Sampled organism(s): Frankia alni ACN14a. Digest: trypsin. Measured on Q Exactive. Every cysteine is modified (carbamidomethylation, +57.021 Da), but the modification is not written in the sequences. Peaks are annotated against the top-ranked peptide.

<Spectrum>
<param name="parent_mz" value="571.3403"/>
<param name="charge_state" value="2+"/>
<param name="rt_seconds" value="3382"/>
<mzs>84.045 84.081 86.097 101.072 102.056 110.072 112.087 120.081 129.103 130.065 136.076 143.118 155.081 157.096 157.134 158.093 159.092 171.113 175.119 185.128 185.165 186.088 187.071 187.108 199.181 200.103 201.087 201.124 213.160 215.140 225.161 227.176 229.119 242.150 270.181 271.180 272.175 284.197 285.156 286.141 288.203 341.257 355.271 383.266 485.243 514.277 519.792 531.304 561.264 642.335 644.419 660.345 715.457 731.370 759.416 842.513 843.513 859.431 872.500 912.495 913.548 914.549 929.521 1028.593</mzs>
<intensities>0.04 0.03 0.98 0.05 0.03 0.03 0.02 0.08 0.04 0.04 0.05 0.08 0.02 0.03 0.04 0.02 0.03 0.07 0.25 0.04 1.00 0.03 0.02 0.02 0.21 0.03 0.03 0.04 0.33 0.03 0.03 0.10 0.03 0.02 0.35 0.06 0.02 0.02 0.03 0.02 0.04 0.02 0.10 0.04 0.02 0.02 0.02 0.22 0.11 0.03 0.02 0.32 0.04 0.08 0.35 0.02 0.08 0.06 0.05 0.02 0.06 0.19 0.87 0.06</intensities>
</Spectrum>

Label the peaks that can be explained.
185.165 a2
86.097 imm L/I
929.521 y8
759.416 y6
270.181 b3
213.160 b2
660.345 y5
175.119 y1
531.304 y4
355.271 a4
143.118 internal GL-CO
171.113 internal GL
1028.593 y9
271.180 y2-NH3
872.500 y7
383.266 b4
129.103 internal VG-CO
288.203 y2
84.045 imm E-H2O
201.124 internal VE-CO
159.092 imm W
642.335 y5-H2O
157.096 internal VG
102.056 imm E
229.119 internal VE
187.071 internal EG
912.495 y8-NH3
112.087 imm R-NH3
286.141 internal VEG
158.093 y1-NH3
514.277 y4-NH3

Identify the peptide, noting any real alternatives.
LVGLVEGWLR (prob. 99%)

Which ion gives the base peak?
Assignment for m/z 185.165: a2, i.e. the first 2 residues (LV), charge 1+, minus CO.

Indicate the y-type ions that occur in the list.
y1, y2, y4, y5, y6, y7, y8 and y9.

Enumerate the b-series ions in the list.
b2, b3 and b4.

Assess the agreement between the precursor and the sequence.
+0.5 ppm, based on a calculated m/z of 571.3400.